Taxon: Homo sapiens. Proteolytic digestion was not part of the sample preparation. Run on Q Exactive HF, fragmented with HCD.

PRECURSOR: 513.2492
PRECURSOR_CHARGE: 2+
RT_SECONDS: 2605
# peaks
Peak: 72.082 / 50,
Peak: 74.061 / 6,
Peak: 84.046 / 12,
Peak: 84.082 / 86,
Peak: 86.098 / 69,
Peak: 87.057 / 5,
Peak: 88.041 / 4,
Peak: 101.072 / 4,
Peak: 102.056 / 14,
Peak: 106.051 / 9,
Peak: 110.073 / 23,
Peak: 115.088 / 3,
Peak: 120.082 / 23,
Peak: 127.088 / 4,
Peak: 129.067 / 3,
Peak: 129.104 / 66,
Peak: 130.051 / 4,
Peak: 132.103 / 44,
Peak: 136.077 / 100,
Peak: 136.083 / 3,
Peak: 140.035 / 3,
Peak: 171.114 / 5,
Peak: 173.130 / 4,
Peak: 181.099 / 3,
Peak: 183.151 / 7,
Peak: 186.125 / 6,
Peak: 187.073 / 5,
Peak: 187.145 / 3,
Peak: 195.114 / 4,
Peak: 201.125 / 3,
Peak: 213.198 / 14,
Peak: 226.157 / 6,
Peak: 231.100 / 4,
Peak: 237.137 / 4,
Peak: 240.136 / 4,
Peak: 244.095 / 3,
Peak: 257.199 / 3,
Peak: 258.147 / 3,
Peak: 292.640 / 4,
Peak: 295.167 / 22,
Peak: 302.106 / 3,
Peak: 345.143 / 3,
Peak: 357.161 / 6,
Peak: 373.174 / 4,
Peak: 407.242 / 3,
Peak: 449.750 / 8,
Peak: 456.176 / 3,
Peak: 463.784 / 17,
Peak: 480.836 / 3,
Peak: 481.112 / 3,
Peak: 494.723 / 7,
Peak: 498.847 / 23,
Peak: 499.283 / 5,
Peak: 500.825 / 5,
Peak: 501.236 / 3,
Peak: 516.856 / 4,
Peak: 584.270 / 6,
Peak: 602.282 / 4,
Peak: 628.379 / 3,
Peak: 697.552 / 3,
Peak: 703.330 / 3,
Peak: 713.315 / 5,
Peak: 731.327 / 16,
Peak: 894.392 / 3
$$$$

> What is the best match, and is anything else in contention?
KEDQTEYL
Probability correct: 99%

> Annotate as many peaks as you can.
immonium T	74.06
immonium E-H2O	84.05
immonium K-NH3	84.08
immonium L/I	86.10
immonium D	88.04
immonium Q	101.07
immonium E	102.06
y1	132.10
immonium Y	136.08
b2-H2O	240.14
b2	258.15
b5-H2O^2	292.64
y2	295.17
internal DQT	345.14
b6-H2O^2	357.16
b3	373.17
b4	501.24
b5-H2O	584.27
b5	602.28
a6	703.33
b6-H2O	713.32
b6	731.33
b7	894.39

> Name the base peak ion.
m/z 136.077 corresponds to immonium Y, i.e. the immonium ion of tyrosine.

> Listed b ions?
b2, b3, b4, b5, b6 and b7.